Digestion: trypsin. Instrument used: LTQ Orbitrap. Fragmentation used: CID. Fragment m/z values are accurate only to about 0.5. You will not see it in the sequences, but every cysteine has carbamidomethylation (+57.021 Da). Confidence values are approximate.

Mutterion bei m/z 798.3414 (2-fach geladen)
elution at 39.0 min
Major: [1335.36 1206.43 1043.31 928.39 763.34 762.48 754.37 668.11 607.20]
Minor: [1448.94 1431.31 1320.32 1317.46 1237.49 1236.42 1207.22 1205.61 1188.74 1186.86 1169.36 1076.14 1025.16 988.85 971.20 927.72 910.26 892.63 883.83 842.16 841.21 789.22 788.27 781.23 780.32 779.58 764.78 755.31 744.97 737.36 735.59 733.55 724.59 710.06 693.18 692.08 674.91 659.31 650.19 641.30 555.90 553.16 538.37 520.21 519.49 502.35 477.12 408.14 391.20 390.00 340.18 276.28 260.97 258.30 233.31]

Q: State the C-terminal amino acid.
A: K (lysine).

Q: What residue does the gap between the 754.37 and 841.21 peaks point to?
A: A residue mass of 87.03, that of serine (S), matches the observed gap of 86.84.

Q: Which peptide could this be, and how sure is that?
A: FIEYDSSFSEDEK
Conf.: confident

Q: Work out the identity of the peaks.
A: y4 at 520.21, y5 at 607.20, y6 at 754.37, y7 at 841.21, y8 at 928.39, y9 at 1043.31, y10 at 1206.43, y11 at 1335.36, b2 at 260.97, b3 at 390.00, b4 at 553.16, b5 at 668.11, b10 at 1205.61, b11 at 1320.32, y8-H2O at 910.26, y9-H2O at 1025.16, y11-H2O at 1317.46, b5-H2O at 650.19, b8-H2O at 971.20

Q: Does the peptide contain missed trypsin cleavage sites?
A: No.